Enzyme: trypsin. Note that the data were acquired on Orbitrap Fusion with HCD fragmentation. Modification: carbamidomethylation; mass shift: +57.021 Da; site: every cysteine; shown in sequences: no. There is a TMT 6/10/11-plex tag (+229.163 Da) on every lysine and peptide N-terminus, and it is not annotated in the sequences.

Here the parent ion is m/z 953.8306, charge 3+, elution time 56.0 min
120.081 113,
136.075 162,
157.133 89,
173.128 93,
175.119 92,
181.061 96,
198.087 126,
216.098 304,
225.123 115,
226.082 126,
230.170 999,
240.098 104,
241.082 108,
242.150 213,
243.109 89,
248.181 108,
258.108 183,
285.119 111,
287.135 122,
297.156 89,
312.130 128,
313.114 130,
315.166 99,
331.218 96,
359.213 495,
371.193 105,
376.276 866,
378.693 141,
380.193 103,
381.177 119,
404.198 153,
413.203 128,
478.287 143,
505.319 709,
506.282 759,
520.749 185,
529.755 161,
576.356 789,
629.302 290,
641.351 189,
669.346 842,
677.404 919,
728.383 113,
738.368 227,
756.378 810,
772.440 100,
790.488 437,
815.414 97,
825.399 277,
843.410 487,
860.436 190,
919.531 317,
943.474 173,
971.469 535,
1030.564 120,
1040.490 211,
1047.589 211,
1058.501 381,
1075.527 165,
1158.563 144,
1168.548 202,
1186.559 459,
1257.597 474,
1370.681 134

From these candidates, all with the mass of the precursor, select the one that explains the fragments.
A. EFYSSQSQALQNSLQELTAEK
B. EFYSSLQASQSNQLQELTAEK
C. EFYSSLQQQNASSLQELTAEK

A. Ion types: b and y; matched: 17 for A, 13 for B and 12 for C.

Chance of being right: 99%
Matched peaks:
Imm-F: 120.081
Imm-Y: 136.075
internal SQ-H2O: 198.087
internal SQ: 216.098
whole tag: 230.170
internal QE-H2O: 240.098
internal LQ: 242.150
internal QN: 243.109
internal QE: 258.108
internal SQA: 287.135
internal NSL-H2O: 297.156
internal NSL: 315.166
a1+: 331.218
b1+: 359.213
internal LQE: 371.193
y1+: 376.276
a2+: 478.287
y2+: 505.319
b2+: 506.282
y3+: 576.356
a3+: 641.351
b3+: 669.346
y4+: 677.404
a4+: 728.383
b4-H2O+: 738.368
b4+: 756.378
y5+: 790.488
a5+: 815.414
b5-H2O+: 825.399
b5+: 843.410
y6+: 919.531
a6+: 943.474
b6+: 971.469
y7-NH3+: 1030.564
b7-H2O+: 1040.490
y7+: 1047.589
b7+: 1058.501
a8+: 1158.563
b8-H2O+: 1168.548
b8+: 1186.559
b9+: 1257.597
b10+: 1370.681